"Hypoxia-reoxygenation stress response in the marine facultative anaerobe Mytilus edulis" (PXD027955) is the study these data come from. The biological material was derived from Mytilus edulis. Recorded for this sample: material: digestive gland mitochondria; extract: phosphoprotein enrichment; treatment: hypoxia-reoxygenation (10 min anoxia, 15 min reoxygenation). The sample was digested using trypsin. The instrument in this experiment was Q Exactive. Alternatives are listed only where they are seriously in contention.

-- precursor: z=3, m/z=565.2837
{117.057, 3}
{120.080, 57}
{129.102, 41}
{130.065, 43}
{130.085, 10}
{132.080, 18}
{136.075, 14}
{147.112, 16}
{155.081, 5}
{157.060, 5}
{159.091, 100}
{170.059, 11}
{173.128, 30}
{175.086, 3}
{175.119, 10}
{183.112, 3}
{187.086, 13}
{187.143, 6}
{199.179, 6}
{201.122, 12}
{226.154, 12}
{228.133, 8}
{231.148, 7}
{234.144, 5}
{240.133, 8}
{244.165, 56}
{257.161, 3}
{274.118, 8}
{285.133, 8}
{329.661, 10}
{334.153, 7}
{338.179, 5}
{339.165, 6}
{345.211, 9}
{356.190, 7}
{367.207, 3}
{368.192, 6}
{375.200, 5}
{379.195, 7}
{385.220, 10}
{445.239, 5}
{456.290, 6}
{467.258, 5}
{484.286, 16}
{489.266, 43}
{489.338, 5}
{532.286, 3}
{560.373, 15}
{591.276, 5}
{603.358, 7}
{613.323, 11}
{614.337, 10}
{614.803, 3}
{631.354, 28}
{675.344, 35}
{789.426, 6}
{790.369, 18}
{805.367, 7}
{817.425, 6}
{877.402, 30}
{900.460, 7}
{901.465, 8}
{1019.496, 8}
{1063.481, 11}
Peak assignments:
147.112  y1
244.165  y2
345.211  y3
489.266  y5
675.344  y6
338.179  y6++
790.369  y7
877.402  y8
1063.481  y9
257.161  b2
385.220  b3
484.286  b4
631.354  b5
817.425  b6
1019.496  b8
129.102  y1-H2O
130.085  y1-NH3
226.154  y2-H2O
329.661  y6-NH3++
240.133  b2-NH3
120.080  b2-H2O++
367.207  b3-H2O
368.192  b3-NH3
467.258  b4-NH3
456.290  a4
603.358  a5
228.133  internal-QV
274.118  internal-WS
334.153  internal-FW
356.190  internal-QQV
375.200  internal-QVF
159.091  immonium W
Assignment: KQQVFWSDWGSTPK
Est. probability: 99%
Calculated monoisotopic mass: 1692.8260 Da | Mass error: +1.9 ppm | Share of listed intensity explained: 67% | Bond coverage: 11 of 13 | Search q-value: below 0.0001 | Protein match: SRCR domain-containing protein (MEDL_61349, A0A8S3UZ69) | Protein positions: 62-75 | Precursor neutral mass: 1692.829 Da